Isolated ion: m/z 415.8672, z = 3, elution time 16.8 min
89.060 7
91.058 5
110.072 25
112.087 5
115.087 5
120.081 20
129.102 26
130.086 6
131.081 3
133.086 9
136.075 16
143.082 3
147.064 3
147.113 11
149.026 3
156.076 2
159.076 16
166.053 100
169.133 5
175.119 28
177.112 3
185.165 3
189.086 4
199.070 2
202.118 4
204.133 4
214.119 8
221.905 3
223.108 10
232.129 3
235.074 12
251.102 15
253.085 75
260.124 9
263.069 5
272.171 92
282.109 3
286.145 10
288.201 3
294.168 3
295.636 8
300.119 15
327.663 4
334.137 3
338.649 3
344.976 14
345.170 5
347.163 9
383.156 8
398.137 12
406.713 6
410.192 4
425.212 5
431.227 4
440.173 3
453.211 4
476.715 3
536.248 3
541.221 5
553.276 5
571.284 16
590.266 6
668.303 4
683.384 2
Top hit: HRHFDQSYR (prob. 99%)
Modified residues: none; Precursor error: -0.1 ppm; Share of listed intensity explained: 19%; Cleavages seen: 6 of 8; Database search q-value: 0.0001; Organism: Homo sapiens; Precursor neutral mass: 1244.580 Da
Peaks accounted for:
110.072  immonium H
112.087  immonium R-NH3
120.081  immonium F
136.075  immonium Y
175.119  y1
294.168  b2
338.649  b5-NH3++
347.163  b5++
410.192  p-NH3+++
425.212  y3
431.227  b3
476.715  y7++
536.248  b8++
553.276  y4
668.303  y5

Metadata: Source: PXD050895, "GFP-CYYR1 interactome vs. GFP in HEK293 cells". Sample source (organism): Homo sapiens. The sample: strain: HEK293; material: cell lysate; extract: GFP-Trap affinity pull-down. Proteolysis was carried out with trypsin. Instrument: Q Exactive HF-X (fragmentation by HCD).